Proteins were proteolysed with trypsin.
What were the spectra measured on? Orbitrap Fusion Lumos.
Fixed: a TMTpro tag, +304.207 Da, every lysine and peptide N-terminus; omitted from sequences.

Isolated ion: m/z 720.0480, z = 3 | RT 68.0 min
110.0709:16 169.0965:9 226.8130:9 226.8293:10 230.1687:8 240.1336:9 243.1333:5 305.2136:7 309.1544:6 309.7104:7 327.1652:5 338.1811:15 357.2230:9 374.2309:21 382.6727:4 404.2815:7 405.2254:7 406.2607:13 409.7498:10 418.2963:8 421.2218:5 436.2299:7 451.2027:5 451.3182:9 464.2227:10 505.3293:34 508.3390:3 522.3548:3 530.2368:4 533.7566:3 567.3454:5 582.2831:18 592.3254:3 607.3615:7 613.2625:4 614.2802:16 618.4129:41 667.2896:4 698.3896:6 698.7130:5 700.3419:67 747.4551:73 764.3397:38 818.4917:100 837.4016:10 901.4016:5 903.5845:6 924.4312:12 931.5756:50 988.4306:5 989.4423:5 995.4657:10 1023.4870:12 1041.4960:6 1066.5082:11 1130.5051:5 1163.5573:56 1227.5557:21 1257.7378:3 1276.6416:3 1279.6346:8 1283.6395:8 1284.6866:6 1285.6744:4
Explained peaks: 421.2218 is y3 +VM[Oxidation]R | 667.2896 is y5 +MD | 764.3397 is y6 +P | 382.6727 is y6(2+) | 901.4016 is y7 +H | 451.2027 is y7(2+) | 988.4306 is y8 +S | 530.2368 is y9(2+) +A | 1130.5051 is y10 +A | 1227.5557 is y11 +P | 614.2802 is y11(2+) | 406.2607 is b1 +T | 505.3293 is b2 +V | 618.4129 is b3 +L | 747.4551 is b4 +E | 818.4917 is b5 +A | 931.5756 is b6 +L | 1257.7378 is b10 | 357.2230 is y3-CH4SO | 700.3419 is y6-CH4SO | 837.4016 is y7-CH4SO | 924.4312 is y8-CH4SO | 995.4657 is y9-CH4SO | 1066.5082 is y10-CH4SO | 1163.5573 is y11-CH4SO | 582.2831 is y11-CH4SO(2+) | 1276.6416 is y12-CH4SO | 903.5845 is a6 | 698.7130 is parent-CH4SO(3+) | 169.0965 is int(PA) | 240.1336 is int(PAA) | 243.1333 is int(LE) | 327.1652 is int(PAAS) | 464.2227 is int(PAASH) | 110.0709 is immonium H | 305.2136 is whole tag | 989.4423 is y8 isotope
Top candidate: TVLEALPAASHPMDVM[Oxidation]R
Probability: 70%
Other possibilities: TVLEALPAASHPM[Oxidation]DVMR (30%)
Measured neutral mass: 2157.122 Da